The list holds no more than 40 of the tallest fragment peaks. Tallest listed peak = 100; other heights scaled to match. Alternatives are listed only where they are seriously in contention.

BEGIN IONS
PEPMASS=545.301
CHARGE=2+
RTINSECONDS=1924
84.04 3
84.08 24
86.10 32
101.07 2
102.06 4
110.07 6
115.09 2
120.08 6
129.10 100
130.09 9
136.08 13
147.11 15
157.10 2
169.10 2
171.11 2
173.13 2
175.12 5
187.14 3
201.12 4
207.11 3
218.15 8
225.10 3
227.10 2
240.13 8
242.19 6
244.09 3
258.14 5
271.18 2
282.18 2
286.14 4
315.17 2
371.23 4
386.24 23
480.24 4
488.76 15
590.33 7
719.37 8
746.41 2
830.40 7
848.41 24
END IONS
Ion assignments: 147.11 = y(1) | 218.15 = y(2) | 386.24 = y(4) | 590.33 = y(6) | 719.37 = y(7) | 848.41 = y(8) | 488.76 = y(9)++ | 242.19 = b(2) | 371.23 = b(3) | 129.10 = y(1)-H2O | 130.09 = y(1)-NH3 | 201.12 = y(2)-NH3 | 271.18 = y(3)-H2O | 830.40 = y(8)-H2O | 480.24 = y(9)-NH3++ | 169.10 = int. PA | 240.13 = int. PAA | 258.14 = int. KE | 84.04 = imm(E-H2O) | 84.08 = imm(K-NH3) | 86.10 = imm(L/I) | 102.06 = imm(E) | 120.08 = imm(F)
Shortlist:
* IKEEGFPAAK	confident, 99%
Mods: none | Chemical formula: C50H80N12O15 | Calculated mass: 1088.5866 Da | Order taken from the database: G5-F6, P7-A8

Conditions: Proteolysis: trypsin. Instrument used: Q Exactive Plus. Fragmentation used: HCD.